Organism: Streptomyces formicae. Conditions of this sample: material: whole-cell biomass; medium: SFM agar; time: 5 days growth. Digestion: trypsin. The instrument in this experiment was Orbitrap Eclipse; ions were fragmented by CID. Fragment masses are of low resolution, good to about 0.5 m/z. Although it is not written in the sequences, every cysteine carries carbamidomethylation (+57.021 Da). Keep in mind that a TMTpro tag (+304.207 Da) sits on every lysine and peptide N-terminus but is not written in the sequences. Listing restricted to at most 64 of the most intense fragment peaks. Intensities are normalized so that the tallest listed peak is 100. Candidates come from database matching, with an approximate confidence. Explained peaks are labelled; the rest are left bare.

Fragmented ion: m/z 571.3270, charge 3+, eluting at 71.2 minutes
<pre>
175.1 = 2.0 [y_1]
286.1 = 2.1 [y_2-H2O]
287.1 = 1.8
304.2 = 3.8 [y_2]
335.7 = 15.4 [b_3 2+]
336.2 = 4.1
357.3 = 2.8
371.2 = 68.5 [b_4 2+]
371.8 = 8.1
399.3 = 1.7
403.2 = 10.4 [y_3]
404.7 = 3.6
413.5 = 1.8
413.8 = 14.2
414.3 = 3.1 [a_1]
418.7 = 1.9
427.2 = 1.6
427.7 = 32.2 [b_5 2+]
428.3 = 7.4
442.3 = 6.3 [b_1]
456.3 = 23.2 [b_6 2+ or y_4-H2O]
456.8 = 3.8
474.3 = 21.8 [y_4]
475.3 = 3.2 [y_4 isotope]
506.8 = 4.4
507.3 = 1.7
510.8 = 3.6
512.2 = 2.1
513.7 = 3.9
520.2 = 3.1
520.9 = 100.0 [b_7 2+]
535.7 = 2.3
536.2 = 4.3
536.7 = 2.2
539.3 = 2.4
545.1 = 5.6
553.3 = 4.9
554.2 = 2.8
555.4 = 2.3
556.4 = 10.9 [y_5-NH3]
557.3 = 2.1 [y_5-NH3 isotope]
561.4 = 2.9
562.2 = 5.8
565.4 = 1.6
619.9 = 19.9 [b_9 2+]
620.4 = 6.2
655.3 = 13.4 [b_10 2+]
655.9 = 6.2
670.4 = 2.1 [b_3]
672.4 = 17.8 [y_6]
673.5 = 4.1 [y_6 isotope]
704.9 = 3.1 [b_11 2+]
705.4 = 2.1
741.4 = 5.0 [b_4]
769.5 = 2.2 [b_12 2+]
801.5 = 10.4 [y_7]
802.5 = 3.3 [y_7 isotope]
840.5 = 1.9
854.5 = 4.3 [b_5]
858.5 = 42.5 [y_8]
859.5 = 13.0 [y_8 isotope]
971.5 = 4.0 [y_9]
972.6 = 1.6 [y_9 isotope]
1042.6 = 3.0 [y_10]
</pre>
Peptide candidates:
1. HLDALGEVVAVER (prob. 99%)
Theoretical neutral mass: 1710.9589 Da; Cleavages seen: 10 of 12; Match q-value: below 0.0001; Measured neutral mass: 1710.959 Da; Order not fixed by the main ion series: L2-D3